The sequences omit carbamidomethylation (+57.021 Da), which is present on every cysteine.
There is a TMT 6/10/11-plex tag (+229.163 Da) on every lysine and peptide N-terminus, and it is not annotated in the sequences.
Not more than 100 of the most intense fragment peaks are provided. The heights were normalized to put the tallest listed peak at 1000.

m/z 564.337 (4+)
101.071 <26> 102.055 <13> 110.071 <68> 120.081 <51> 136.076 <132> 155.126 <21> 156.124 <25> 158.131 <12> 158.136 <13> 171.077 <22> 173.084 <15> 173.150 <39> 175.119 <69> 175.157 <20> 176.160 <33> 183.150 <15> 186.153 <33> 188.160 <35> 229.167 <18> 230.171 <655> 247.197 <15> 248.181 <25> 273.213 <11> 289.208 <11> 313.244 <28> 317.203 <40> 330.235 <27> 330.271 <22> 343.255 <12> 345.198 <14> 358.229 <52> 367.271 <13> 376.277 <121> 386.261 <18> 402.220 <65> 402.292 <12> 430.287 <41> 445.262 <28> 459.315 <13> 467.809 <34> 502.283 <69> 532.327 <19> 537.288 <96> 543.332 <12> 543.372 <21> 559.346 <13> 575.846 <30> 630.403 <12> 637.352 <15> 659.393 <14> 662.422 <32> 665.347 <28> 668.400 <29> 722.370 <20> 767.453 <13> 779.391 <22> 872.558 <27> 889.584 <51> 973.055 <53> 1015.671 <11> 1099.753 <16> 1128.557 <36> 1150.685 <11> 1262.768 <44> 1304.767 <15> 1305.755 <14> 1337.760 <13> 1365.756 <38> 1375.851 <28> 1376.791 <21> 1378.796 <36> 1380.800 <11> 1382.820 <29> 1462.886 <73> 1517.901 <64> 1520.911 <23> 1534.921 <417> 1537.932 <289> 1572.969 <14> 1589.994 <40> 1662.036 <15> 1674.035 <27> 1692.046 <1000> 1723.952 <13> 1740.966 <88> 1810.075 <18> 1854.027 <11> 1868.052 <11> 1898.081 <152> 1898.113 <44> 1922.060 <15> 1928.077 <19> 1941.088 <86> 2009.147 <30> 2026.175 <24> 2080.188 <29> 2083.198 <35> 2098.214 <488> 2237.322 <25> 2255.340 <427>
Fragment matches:
  376.28 y1 +K
  889.58 y5
  1589.99 y10
  1810.08 y12 +GY
  358.23 b1 +Q
  445.26 b2 +S
  502.28 b3 +G
  665.35 b4 +Y
  722.37 b5 +G
  779.39 b6 +G
  1365.76 b9 +QTK
  662.42 y3-NH3
  872.56 y5-NH3
  1572.97 y10-NH3
  330.24 a1
  637.35 a4
  1337.76 a9
  101.07 immonium Q
  120.08 immonium F
  136.08 immonium Y
  230.17 tag ion
Proposed sequence: QSGYGGQTKPIFRK [good]
Mods: only the fixed ones
Elemental formula: C94[13C]12H171N24[15N]3O26
Share of listed intensity explained: 24%
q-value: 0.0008
Precursor neutral mass: 2253.319 Da
Residues the ladder does not order: Q7-K9, P10-R13

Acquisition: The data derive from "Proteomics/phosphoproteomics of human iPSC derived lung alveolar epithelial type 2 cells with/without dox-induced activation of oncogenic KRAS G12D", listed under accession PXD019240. Organism(s): Homo sapiens. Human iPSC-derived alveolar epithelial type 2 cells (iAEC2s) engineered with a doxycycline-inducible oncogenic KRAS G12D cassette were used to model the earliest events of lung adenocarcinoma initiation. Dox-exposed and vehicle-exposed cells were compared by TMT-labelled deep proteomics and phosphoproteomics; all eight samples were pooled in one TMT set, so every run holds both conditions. Experimental condition: strain: iPSC line with NKX2-1 GFP and SFTPC tdTomato reporters; material: iPSC-derived alveolar epithelial type 2 cells; genotype: doxycycline-inducible KRAS G12D in AAVS1; extract: whole proteome; tmt mix: doxycycline vs vehicle. Protease: trypsin. Instrument = Q Exactive HF-X. Fragment peaks have been charge-reduced to 1+ wherever their charge could be determined.